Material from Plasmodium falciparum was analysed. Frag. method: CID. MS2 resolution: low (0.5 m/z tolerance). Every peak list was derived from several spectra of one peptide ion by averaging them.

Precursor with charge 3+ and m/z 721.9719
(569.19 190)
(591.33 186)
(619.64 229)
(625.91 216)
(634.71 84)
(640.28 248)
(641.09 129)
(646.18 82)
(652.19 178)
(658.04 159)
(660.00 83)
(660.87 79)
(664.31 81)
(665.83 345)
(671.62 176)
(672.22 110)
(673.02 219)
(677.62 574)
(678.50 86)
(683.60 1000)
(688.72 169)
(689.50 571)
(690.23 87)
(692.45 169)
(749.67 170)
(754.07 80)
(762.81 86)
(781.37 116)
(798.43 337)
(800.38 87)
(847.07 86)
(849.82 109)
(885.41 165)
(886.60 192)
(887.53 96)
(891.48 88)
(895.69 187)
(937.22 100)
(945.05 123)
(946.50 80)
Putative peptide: SSTVAT[Phospho]HGSQENSSAAFMSGK (tentative) / SSTVATHGS[Phospho]QENSSAAFMSGK (doubtful) / SST[Phospho]VATHGSQENSSAAFMSGK (doubtful) / S[Phospho]STVATHGSQENSSAAFMSGK (doubtful)
Positional isomers that this scan does not fully resolve.
Annotated peaks (best match): y5 (569.19), y9 (885.41), y13^2 (672.22), y18^2 (945.05), b13^2 (683.60), b15^2 +SA (762.81), y19-98^2 (946.50), b15-18^2 (754.07), y6 or b12^2 (640.28), y8 or b16^2 (798.43), prec-98^3 (689.50)